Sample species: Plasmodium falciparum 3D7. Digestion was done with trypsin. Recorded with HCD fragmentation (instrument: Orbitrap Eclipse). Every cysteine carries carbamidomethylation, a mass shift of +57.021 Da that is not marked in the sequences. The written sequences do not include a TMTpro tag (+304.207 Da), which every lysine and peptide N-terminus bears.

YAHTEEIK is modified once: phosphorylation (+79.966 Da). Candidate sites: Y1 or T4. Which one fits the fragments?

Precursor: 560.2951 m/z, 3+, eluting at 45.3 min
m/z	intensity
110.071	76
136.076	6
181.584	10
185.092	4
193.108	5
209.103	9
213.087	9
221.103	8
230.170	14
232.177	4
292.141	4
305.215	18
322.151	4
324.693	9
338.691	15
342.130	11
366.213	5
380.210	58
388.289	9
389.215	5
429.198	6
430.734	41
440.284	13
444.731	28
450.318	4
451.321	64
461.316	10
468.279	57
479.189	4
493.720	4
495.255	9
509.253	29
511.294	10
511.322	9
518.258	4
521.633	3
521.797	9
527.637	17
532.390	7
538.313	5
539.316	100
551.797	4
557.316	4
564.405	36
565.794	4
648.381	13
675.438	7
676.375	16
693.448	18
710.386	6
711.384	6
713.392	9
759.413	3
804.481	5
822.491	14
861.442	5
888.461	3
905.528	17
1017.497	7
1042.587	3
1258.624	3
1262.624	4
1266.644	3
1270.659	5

Take b1 at 468.279, b2 at 539.316 and b3 at 676.375: this evidence fits T4 and not Y1. The modification is placed on T4, which gives YAHT(ph)EEIK.

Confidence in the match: very strong
Marked peaks:
110.071: immonium H
136.076: immonium Y
209.103: internal AH
305.215: whole tag
338.691: b3(2+)
380.210: b4-H3PO4(2+)
429.198: b4(2+)
440.284: a1
444.731: b5-H3PO4(2+)
451.321: y1
468.279: b1
493.720: b5(2+)
509.253: b6-H3PO4(2+)
511.322: a2
521.797: y6-H3PO4(2+)
527.637: prec-H3PO4(3+)
539.316: b2
557.316: y7-H3PO4(2+)
564.405: y2
565.794: b7-H3PO4(2+)
648.381: a3
675.438: y3-H2O
676.375: b3
693.448: y3
759.413: b4-H3PO4
804.481: y4-H2O
822.491: y4
888.461: b5-H3PO4
905.528: y5-H3PO4
1017.497: b6-H3PO4
1042.587: y6-H3PO4